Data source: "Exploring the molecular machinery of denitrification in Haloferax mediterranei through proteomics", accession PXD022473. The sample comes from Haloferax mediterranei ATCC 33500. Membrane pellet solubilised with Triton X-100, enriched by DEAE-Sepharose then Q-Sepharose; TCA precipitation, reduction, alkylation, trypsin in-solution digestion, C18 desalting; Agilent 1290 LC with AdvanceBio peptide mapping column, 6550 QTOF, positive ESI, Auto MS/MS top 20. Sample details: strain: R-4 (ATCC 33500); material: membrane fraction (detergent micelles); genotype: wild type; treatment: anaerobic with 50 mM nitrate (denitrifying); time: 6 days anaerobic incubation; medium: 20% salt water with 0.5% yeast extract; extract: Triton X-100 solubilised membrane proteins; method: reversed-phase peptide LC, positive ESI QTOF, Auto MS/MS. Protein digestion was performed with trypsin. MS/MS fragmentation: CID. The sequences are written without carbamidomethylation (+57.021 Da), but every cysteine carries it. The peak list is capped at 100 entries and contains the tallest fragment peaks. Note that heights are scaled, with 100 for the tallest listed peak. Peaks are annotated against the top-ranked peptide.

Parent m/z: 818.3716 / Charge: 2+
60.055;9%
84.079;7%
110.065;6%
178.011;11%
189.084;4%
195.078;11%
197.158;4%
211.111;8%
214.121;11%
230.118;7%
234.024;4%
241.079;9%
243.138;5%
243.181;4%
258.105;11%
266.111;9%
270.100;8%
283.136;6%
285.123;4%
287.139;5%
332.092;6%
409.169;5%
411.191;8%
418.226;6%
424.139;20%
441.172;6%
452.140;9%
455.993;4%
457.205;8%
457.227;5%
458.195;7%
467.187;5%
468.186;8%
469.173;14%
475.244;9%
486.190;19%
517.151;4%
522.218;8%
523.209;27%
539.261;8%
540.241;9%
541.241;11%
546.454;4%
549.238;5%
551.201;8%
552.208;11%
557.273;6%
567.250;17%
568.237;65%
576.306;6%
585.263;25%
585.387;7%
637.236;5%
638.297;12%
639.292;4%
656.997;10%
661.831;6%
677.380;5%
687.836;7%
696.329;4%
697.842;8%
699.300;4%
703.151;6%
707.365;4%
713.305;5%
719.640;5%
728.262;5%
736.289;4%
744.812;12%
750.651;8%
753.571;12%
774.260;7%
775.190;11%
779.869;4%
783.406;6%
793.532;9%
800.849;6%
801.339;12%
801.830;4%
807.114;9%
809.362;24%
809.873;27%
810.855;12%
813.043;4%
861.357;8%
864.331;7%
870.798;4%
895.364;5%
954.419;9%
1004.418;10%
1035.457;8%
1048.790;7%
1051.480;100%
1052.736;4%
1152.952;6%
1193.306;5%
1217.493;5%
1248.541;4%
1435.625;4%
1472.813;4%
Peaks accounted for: 475.24: y3+ +WNR | 638.30: y4+ +Y | 954.42: y7+ +MGQ | 1051.48: y8+ +P | 258.11: b2+ +QE | 486.19: b4+ +NN | 585.26: b5+ +V | 457.23: y3-H2O+ | 241.08: b2-NH3+ | 468.19: b4-H2O+ | 469.17: b4-NH3+ | 567.25: b5-H2O+ | 568.24: b5-NH3+ | 230.12: a2+ | 458.20: a4+ | 809.36: p-H2O++ | 809.87: p-NH3++
Ranked matches:
1) QENNVPMGQYWNR: confident
Elemental formula: C70H102N22O22S; Bonds covered: 6 of 12; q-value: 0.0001; Organism: Haloferax mediterranei; Order not fixed by the main ion series: Q1-E2, M7-Q9, W11-R13